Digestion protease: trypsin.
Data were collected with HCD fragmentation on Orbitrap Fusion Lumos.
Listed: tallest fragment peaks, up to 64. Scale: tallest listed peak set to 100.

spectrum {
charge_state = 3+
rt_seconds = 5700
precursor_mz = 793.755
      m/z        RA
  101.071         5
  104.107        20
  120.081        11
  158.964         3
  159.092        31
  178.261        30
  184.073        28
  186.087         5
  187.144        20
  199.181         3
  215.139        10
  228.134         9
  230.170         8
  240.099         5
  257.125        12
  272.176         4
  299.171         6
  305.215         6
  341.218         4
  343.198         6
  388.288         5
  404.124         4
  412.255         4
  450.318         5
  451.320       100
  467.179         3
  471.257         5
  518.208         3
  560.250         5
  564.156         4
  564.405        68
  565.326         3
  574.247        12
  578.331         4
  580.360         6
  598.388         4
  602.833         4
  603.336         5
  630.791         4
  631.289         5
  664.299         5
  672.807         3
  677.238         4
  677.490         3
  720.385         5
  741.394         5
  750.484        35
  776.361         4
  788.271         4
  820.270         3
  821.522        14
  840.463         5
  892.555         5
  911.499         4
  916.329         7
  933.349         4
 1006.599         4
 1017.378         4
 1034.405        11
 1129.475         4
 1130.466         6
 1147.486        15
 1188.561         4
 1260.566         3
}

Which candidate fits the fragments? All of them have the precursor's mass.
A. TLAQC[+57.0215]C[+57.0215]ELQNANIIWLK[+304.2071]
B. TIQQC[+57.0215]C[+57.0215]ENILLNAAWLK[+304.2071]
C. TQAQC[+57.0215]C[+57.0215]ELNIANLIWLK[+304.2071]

Option B, TIQQC[+57.0215]C[+57.0215]ENILLNAAWLK[+304.2071]. Tally of matched b and y ions: 4 for A, 13 for B and 3 for C.

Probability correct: 99%
Labelled peaks: 101.071 Q immonium | 159.092 W immonium | 186.087 int NA | 187.144 a2 | 215.139 b2 | 228.134 int NI | 257.125 int QQ | 299.171 int LNA | 305.215 cleaved tag | 341.218 int NIL | 343.198 b3 | 404.124 int C[+57.0215]EN | 412.255 int LLNA | 451.320 y1 | 471.257 b4 | 564.156 int C[+57.0215]C[+57.0215]EN | 564.405 y2 | 631.289 b5 | 750.484 y3 | 821.522 y4 | 892.555 y5 | 1006.599 y6 | 1017.378 b8-NH3 | 1034.405 b8 | 1129.475 b9-H2O | 1130.466 b9-NH3 | 1147.486 b9 | 1260.566 b10